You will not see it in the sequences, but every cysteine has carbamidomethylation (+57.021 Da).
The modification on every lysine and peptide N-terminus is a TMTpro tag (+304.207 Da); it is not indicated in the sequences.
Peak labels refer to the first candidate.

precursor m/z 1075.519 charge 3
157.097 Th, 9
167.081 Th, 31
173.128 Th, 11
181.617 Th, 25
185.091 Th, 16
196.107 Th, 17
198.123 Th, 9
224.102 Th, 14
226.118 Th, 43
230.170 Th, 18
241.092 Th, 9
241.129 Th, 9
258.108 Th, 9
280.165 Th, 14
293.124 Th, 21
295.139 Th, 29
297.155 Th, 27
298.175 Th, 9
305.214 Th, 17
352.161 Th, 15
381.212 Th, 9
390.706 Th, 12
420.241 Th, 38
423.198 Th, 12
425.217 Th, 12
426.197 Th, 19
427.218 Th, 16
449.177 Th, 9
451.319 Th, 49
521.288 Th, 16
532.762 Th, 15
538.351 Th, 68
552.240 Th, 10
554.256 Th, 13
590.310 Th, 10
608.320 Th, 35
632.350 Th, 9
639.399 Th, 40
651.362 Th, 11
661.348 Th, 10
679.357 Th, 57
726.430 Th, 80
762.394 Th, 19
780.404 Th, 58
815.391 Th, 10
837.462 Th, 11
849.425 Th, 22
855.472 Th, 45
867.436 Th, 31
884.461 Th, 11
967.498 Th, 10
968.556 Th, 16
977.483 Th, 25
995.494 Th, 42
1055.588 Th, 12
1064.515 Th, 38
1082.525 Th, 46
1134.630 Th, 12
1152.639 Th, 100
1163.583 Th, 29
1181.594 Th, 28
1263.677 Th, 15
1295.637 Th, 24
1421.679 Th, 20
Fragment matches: 451.319: y1 +K, 538.351: y2 +S, 639.399: y3 +T, 726.430: y4 +S, 855.472: y5 +E, 968.556: y6 +L, 1055.588: y7 +S, 1152.639: y8 +P, 420.241: b1 +D, 521.288: b2 +T, 608.320: b3 +S, 679.357: b4 +A, 780.404: b5 +T, 867.436: b6 +S, 995.494: b7 +Q, 1082.525: b8 +S, 1181.594: b9 +V, 1295.637: b10 +N, 837.462: y5-H2O, 1134.630: y8-H2O, 1263.677: y9-NH3, 590.310: b3-H2O, 661.348: b4-H2O, 762.394: b5-H2O, 849.425: b6-H2O, 977.483: b7-H2O, 1064.515: b8-H2O, 1163.583: b9-H2O, 1421.679: b12-H3PO4, 651.362: a4, 967.498: a7, 157.097: int. PS-CO, 167.081: int. PS-H2O, 185.091: int. PS, 198.123: int. PQ-CO, 226.118: int. PQ, 258.108: int. EQ, 280.165: int. PSL-H2O, 297.155: int. PQA, 298.175: int. PSL, 426.197: int. PQAE, 427.218: int. PSLE, 554.256: int. PQAEQ, 305.214: whole tag
Interpretation: DTSATSQSVNGS(ph)PQAEQPSLESTSK
Certainty: confident
PTMs: phosphorylation on S12
Formula: C117[13C]14H217N32[15N]4O55P
Monoisotopic mass: 3223.5379 Da
Share of listed intensity explained: 82%
Backbone bonds with an ion: 18 of 24
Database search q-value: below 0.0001
From protein: Zinc finger C3HC-type protein 1 (ZC3HC1, Q86WB0)
Protein positions: 51-75
Observed mass: 3223.535 Da

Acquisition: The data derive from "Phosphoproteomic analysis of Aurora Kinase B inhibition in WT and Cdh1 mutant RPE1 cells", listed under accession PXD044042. The sample material stems from Homo sapiens. Sample conditions: strain: RPE1; material: cells; tmt mix: wild type and Cdh1 mutant, barasertib and untreated. The enzyme used for digestion was trypsin. Tandem mass spectra were obtained on Orbitrap Eclipse by means of HCD fragmentation.